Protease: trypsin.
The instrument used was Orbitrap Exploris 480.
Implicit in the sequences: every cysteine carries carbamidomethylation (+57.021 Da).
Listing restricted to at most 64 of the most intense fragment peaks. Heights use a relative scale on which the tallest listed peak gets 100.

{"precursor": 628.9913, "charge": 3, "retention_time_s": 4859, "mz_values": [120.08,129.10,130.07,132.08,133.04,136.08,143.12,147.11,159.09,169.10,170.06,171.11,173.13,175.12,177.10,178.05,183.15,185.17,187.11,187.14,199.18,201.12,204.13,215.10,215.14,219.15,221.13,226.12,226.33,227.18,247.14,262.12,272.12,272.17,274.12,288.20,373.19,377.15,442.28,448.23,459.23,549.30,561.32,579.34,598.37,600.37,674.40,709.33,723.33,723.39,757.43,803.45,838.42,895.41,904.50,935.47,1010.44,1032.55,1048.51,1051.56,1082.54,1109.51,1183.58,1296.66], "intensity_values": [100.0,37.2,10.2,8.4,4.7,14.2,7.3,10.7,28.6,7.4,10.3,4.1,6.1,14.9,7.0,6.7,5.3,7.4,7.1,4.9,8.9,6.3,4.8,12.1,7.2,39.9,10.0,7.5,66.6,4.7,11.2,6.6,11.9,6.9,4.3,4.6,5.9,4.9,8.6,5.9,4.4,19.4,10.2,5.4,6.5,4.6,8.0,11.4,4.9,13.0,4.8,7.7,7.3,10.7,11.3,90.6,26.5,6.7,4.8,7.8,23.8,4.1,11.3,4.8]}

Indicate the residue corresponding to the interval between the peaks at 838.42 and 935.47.
The residue mass of proline (P) is 97.05, which matches the gap of 97.05.

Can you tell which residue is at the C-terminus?
Arginine (R)

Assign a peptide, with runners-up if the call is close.
VDGFGLLTFPDGSHGLPR
Confidence: secure

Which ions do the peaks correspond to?
immonium F 120.08; y1 175.12; a2 187.11; b2 215.10; int. GFG 262.12; b3 272.12; y2 272.17; int. DGFG 377.15; y4 442.28; y9-H2O++ 459.23; y5 579.34; y7 723.39; y8 838.42; y9 935.47; y10 1082.54; y11 1183.58; y12 1296.66
Likely also present: WGTDEDKFTEILCLR, 3+, precursor 628.31. Ions: y2 288.20; y3 448.23; y4 561.32; y5 674.40; y7 904.50; y8 1051.56